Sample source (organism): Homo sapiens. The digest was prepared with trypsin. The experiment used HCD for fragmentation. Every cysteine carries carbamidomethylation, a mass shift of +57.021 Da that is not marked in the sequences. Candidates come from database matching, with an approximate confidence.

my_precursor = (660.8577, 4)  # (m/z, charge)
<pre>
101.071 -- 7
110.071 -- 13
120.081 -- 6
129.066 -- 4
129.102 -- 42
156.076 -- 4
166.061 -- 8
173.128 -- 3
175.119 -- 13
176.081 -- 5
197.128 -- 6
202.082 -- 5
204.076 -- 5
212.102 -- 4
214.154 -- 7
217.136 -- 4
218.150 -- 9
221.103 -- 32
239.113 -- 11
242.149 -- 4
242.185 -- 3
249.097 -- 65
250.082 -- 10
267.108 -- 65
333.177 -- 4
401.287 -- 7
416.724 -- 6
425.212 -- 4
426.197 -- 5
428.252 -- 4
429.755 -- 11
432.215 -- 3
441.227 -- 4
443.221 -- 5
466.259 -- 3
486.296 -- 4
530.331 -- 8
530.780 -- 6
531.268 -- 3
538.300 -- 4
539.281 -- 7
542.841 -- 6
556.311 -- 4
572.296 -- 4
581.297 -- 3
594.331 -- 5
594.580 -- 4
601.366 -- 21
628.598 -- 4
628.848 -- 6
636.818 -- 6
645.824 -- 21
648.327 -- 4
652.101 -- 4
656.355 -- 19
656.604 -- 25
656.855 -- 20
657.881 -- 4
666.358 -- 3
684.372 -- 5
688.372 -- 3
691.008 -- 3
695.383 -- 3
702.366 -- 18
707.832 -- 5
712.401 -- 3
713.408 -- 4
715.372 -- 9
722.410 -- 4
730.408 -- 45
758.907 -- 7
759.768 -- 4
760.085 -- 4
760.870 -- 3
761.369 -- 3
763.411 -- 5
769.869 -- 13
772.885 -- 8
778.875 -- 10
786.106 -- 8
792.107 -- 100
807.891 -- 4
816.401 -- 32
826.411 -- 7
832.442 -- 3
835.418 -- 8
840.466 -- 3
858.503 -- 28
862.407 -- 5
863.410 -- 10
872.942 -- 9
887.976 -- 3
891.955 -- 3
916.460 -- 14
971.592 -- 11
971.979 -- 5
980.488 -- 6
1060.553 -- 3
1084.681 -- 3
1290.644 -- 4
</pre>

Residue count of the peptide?
Length: 22 residues.

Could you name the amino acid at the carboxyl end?
It is arginine (R).

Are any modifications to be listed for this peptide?
No, none.

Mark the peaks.
H immonium at 110.07; y_1 at 175.12; internal-PN at 212.10; a_2 at 239.11; internal-LK at 242.19; b_2-H2O at 249.10; b_2 at 267.11; y_3 at 401.29; y_7++ at 429.76; y_8++ at 486.30; y_4 at 530.33; y_9++ at 542.84; y_20++++ at 594.33; y_20++++ isotope at 594.58; y_5 at 601.37; y_21++++ at 628.60; y_21++++ isotope at 628.85; parent-H2O++++ at 656.36; parent-NH3++++ at 656.60; parent-NH3++++ isotope at 656.86; y_11++ at 657.88; internal-PNLVRD at 695.38; y_6-H2O at 712.40; y_12-H2O++ at 713.41; y_12++ at 722.41; y_6 at 730.41; y_19+++ at 759.77; b_13-H2O++ at 769.87; b_13++ at 778.88; y_20+++ at 792.11; b_14-H2O++ at 826.41; b_14++ at 835.42; y_14++ at 840.47; y_7 at 858.50; b_15++ at 891.96; y_8 at 971.59; y_9 at 1084.68

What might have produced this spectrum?
EHPNLVRDHVETELLKEAELIR
Certainty: 0.98